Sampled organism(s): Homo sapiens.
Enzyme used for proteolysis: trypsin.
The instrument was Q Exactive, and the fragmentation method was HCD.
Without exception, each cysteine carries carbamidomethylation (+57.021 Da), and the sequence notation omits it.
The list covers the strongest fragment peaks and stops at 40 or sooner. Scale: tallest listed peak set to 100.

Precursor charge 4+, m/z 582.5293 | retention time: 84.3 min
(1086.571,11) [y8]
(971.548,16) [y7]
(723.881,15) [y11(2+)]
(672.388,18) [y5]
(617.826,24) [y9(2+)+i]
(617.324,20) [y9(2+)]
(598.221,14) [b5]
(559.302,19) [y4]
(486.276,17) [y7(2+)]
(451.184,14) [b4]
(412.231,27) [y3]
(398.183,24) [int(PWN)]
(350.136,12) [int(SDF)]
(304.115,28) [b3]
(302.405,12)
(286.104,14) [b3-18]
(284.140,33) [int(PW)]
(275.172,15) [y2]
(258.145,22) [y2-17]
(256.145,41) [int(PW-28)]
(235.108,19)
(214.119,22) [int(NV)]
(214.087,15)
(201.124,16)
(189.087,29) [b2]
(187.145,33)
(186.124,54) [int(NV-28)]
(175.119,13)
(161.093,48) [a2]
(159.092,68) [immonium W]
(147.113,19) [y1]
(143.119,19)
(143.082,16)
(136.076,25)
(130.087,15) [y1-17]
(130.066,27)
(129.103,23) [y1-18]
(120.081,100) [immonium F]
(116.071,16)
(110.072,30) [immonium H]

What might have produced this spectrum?
TSDFM[Oxidation]PWNVFDGK[GG]LFHQK - 0.99

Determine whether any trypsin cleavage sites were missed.
The peptide contains none.

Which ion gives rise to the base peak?
The peak at m/z 120.081 belongs to immonium F, i.e. the immonium ion of phenylalanine.